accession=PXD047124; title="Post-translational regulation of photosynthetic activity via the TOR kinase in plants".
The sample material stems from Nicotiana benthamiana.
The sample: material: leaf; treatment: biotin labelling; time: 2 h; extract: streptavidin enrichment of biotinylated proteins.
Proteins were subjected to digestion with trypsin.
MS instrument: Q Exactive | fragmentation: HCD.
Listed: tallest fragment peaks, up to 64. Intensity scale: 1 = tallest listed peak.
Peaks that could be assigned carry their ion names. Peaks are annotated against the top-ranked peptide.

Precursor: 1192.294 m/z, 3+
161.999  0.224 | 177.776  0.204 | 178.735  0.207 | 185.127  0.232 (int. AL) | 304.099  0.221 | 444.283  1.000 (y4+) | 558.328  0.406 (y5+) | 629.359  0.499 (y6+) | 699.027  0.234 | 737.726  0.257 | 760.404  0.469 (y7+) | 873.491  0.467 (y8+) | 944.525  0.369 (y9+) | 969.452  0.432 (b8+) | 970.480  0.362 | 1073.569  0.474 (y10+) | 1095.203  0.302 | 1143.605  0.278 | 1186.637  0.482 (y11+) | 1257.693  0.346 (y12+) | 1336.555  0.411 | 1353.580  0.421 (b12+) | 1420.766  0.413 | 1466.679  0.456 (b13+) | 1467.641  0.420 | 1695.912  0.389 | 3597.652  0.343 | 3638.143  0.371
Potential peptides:
1. ELLSSYEFPGDDIPIISGSALLALEALMANPSIK, probability 90%
Chemical formula: C162H260N36O52S | Bond coverage: 12 of 33 | Neutral mass: 3573.860 Da